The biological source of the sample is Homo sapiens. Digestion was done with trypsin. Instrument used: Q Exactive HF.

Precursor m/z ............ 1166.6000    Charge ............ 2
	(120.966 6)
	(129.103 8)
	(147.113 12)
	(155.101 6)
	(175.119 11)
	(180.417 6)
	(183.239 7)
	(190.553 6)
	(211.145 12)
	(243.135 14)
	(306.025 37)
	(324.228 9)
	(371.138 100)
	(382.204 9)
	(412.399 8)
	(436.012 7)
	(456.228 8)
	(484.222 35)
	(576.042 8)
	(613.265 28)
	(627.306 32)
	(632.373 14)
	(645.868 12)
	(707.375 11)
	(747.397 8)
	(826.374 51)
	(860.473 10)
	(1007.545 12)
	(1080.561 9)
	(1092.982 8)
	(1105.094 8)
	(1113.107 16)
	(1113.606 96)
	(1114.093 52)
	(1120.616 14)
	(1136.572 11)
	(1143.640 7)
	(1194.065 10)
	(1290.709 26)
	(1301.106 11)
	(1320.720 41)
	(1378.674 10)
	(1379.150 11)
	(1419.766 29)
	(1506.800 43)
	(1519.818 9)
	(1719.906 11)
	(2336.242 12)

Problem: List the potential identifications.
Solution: (-17.03)-QMQLENVSVALEFLDRESIK
Assignment confidence: 99%

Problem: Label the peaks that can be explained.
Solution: 129.103 -> y1-H2O, 147.113 -> y1, 243.135 -> int(LE), 371.138 -> b3, 456.228 -> a4, 484.222 -> b4, 613.265 -> b5, 632.373 -> y5, 747.397 -> y6, 826.374 -> b7, 860.473 -> y7, 1007.545 -> y8, 1136.572 -> y9, 1320.720 -> y11, 1419.766 -> y12, 1506.800 -> y13, 1719.906 -> y15

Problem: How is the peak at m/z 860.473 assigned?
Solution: Ion y7 is the peak at m/z 860.473: the last 7 residues (LDRESIK), charge 1+.

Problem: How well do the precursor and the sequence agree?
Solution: The deviation from the calculated m/z of 1166.5963 is +3.2 ppm.